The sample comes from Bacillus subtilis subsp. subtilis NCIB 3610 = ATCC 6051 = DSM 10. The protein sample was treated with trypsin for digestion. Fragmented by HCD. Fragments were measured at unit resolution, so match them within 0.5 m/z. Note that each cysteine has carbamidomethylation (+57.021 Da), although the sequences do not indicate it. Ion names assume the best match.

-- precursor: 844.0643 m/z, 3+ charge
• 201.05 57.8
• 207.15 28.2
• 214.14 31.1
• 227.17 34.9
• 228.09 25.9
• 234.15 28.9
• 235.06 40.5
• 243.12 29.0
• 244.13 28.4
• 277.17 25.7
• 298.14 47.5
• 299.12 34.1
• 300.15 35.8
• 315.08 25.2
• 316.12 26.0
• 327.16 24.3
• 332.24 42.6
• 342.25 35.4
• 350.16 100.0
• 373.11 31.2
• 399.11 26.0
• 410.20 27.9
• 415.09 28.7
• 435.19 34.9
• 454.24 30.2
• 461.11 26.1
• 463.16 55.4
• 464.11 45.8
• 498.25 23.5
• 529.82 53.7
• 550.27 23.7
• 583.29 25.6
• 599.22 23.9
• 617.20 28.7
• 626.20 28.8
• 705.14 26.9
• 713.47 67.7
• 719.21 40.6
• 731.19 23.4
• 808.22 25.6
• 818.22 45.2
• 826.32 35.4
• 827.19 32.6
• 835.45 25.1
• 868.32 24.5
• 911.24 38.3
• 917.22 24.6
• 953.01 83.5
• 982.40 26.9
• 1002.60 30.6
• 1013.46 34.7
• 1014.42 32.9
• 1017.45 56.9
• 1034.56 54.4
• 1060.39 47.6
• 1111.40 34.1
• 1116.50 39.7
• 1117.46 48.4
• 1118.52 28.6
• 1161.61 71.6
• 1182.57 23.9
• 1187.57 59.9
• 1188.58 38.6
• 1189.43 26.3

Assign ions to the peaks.
y5	719.21
y6 +V	818.22
y6 2+	410.20
y8 +AQ	1017.45
y9 +V	1116.50
y10 +A	1187.57
y15 2+	868.32
y16 2+ +V	917.22
y17 2+ +A	953.01
y18 2+ +Y	1034.56
b2 +FS	235.06
b3 +D	350.16
b4 +L	463.16
b5 +Y	626.20
y2-NH3	277.17
a2	207.15
y10 isotope	1188.58

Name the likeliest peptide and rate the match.
FSDLYAVEM(ox)EAAAVAQVCHQFK
How sure: 99%

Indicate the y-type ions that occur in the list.
y5, y6, y8, y9, y10, y15, y16, y17 and y18.

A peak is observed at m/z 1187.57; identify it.
m/z 1187.57 is due to y10, that is, the last 10 residues (AVAQVCHQFK), charge 1+.